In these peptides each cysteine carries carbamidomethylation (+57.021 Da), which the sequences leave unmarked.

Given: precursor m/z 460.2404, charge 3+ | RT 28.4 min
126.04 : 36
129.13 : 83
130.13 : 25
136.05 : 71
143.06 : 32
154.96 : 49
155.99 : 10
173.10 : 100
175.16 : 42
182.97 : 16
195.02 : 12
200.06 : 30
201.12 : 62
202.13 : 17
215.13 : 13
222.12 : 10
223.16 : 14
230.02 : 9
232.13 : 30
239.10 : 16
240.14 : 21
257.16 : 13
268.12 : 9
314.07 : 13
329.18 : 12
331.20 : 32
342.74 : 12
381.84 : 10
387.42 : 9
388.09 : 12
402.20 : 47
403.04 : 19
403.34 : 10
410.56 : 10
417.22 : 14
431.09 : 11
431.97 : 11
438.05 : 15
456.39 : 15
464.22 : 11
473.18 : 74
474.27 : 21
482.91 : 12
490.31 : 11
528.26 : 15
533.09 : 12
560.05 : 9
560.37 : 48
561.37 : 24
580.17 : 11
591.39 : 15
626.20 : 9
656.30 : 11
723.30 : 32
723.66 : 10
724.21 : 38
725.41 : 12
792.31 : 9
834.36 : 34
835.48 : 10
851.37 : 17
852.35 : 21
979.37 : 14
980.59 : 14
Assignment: AEAQKQYSAAVGR, 99%
Modifications: none | Calculated mass: 1377.7001 Da | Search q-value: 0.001 | Species: Mus musculus | Precursor neutral mass: 1377.699 Da
Explained peaks: 175.16 y1, 232.13 y2, 331.20 y3, 402.20 y4, 473.18 y5, 560.37 y6, 723.30 y7, 851.37 y8, 979.37 y9, 490.31 y9^2, 201.12 b2, 528.26 b5, 656.30 b6, 410.56 b7^2, 215.13 y2-NH3, 182.97 b2-H2O, 173.10 a2, 136.05 imm(Y), 474.27 y5 isotope, 561.37 y6 isotope

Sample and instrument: Source species: Mus musculus. The peptides come from proteins digested with trypsin. Fragment tolerance: 0.5 m/z.